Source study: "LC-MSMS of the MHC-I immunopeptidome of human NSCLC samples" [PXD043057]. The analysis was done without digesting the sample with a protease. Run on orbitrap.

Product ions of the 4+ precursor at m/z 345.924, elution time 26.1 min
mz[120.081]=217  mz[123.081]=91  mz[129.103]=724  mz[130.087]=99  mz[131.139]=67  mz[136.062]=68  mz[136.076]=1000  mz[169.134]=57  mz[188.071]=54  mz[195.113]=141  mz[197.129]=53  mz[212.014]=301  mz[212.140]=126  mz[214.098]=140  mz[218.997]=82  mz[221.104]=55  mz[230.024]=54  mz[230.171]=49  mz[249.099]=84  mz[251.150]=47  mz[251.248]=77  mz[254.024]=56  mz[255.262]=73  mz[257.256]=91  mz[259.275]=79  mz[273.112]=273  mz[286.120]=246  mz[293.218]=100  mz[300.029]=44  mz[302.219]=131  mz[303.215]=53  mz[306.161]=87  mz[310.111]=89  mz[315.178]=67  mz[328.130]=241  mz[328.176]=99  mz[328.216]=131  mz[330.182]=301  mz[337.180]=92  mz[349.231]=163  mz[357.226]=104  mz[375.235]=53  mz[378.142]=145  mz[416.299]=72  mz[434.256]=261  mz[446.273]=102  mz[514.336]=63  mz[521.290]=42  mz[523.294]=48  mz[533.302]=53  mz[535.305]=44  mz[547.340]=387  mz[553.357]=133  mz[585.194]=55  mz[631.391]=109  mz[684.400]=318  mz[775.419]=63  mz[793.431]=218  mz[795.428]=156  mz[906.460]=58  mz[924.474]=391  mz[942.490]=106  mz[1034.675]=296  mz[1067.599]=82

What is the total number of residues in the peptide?
It contains 10 residues.

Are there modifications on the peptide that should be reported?
Yes - oxidation on M2.

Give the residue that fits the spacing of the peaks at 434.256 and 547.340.
Delta = 113.084; match: leucine or isoleucine (L/I) (residue mass 113.084).

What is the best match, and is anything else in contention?
KM(ox)YEEHLKRM
Match probability: 99%

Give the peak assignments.
immonium Y 136.076, b2-CH4SO+ 212.140, y2+ 306.161, y3+ 434.256, y4+ 547.340, y5+ 684.400, y6-H2O+ 795.428, y7-H2O+ 924.474, y7+ 942.490

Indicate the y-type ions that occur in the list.
y2, y3, y4, y5 and y7.

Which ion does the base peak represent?
The annotation at m/z 136.076 is immonium Y, which stands for the immonium ion of tyrosine.

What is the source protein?
Enhancer of rudimentary homolog (ERH, P84090), residues 34 to 43.